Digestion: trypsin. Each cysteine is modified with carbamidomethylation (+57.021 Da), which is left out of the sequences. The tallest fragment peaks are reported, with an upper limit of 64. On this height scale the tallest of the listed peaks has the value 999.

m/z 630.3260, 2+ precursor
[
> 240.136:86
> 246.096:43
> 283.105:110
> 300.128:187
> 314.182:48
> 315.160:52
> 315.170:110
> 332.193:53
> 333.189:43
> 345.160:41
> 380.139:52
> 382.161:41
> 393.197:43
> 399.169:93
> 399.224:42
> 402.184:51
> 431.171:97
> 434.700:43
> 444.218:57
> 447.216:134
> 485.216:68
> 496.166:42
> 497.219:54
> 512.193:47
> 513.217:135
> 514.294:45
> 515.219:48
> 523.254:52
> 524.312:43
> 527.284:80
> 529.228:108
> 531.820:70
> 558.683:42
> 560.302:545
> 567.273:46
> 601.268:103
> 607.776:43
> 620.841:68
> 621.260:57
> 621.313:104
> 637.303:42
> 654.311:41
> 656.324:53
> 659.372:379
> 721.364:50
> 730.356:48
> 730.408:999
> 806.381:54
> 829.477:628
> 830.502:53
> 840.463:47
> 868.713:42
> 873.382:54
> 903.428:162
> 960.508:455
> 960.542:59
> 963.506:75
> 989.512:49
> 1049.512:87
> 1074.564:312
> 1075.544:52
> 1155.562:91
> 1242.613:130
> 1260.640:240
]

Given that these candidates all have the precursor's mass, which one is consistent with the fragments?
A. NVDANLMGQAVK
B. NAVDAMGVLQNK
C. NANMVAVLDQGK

Option C, NANMVAVLDQGK.

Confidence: 0.99
Peak identities:
332.193: y3
447.216: y4
560.302: y5
659.372: y6
730.408: y7
829.477: y8
960.508: y9
1074.564: y10
300.128: b3
431.171: b4
601.268: b6
314.182: y3-18
315.170: y3-17
283.105: b3-17
513.217: b5-17
621.313: parent-18^2+
345.160: NMV internal
399.224: AVLD internal